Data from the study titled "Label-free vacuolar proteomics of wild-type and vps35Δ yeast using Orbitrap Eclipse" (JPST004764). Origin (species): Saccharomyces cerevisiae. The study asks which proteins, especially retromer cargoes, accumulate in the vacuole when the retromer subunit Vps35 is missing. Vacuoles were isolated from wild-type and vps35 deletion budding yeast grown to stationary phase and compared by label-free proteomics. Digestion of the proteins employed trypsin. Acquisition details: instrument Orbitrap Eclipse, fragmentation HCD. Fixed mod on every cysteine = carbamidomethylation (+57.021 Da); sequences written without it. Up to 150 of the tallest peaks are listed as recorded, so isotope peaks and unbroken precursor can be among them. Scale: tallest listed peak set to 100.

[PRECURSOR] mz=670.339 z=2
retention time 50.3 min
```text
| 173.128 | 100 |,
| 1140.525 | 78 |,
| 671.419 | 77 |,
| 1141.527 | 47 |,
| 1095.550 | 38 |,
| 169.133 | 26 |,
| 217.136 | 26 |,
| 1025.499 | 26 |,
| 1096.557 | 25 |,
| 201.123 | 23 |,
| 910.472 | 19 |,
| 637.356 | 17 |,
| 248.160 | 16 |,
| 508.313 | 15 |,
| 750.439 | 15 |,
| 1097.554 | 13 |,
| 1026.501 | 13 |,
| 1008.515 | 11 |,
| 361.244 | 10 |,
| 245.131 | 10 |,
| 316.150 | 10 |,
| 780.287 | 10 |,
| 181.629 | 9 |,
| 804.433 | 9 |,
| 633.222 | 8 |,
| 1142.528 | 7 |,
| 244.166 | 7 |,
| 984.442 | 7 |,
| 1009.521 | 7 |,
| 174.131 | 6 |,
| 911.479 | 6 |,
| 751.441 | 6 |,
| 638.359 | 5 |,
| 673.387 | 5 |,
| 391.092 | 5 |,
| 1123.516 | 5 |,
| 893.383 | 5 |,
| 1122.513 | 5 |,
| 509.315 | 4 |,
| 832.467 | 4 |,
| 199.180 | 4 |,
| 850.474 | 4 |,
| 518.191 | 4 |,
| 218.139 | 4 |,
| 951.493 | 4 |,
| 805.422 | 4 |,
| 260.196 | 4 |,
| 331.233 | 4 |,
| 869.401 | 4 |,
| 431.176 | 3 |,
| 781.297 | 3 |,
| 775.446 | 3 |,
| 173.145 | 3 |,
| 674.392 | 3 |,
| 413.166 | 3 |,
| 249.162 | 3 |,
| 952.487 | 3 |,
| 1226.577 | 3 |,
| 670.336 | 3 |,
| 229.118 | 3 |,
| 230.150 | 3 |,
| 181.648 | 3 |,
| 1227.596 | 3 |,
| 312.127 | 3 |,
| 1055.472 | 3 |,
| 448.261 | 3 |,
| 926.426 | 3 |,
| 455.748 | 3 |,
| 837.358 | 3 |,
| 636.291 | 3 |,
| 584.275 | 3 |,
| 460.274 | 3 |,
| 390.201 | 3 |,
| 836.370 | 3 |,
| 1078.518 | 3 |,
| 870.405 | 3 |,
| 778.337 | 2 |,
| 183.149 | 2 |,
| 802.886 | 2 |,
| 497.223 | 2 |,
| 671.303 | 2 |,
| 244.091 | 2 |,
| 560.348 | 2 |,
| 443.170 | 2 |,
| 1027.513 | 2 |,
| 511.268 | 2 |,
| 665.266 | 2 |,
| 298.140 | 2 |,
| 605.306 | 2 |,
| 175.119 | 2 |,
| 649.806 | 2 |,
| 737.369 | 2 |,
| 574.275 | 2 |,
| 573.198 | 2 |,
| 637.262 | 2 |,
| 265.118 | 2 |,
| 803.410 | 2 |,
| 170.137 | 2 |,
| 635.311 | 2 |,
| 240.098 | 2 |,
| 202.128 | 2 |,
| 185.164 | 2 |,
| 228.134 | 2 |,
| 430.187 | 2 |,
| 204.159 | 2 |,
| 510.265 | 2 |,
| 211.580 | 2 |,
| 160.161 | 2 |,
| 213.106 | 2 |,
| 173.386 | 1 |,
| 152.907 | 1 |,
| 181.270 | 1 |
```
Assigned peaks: y2 +LK at 260.20; y3 +A at 331.23; y4 +E at 460.27; y6 +NV at 673.39; y7 +M at 804.43; y8 +F at 951.49; y9 +G at 1008.52; y10 +S at 1095.55; y11 +M at 1226.58; b2 +LM at 245.13; y10-NH3 at 1078.52; a2 at 217.14; prec++ at 670.34; a2 isotope at 218.14; y6 isotope at 674.39; y9 isotope at 1009.52; y10 isotope at 1096.56; y10 2nd isotope at 1097.55
Putative peptide: LMSGFMNVEALK (secure)
Calculated monoisotopic mass: 1338.6676 Da; Matched intensity: 19%; Backbone bonds with an ion: 9 of 11; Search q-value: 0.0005; Protein match: Calnexin homolog (CNE1, P27825); Protein's organism: Saccharomyces cerevisiae; Measured neutral mass: 1338.663 Da; Order not shown by the fragments: N7-V8, L11-K12